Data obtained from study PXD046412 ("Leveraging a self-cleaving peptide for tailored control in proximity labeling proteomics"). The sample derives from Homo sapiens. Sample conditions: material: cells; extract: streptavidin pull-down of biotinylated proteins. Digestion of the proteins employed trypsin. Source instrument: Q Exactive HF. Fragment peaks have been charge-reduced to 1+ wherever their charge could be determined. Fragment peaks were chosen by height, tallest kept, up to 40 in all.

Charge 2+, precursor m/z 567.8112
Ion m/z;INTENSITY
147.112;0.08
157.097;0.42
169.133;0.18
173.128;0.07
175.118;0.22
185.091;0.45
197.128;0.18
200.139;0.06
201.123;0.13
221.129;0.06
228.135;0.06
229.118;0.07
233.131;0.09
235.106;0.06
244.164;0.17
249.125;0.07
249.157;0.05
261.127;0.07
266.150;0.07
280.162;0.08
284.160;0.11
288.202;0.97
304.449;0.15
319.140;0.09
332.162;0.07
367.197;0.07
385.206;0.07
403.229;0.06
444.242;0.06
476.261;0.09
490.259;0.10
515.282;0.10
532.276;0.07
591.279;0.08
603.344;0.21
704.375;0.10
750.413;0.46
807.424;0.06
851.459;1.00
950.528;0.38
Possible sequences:
1) SPVTFLSDLR (0.99)
Theoretical neutral mass: 1133.6081 Da
Share of listed intensity explained: 76%
Backbone bonds with an ion: 8 of 9
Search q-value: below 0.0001
Source protein: CCR4-NOT transcription complex subunit 1 (CNOT1, A5YKK6)
Observed mass: 1133.608 Da
Ions assigned: 157.097 (a2), 169.133 (internal PV-CO), 173.128 (internal VT-CO), 175.118 (y1), 185.091 (b2), 197.128 (internal PV), 201.123 (internal VT), 229.118 (internal DL), 266.150 (b3-H2O), 284.160 (b3), 288.202 (y2), 367.197 (b4-H2O), 385.206 (b4), 403.229 (y3), 490.259 (y4), 532.276 (b5), 603.344 (y5), 750.413 (y6), 851.459 (y7), 950.528 (y8)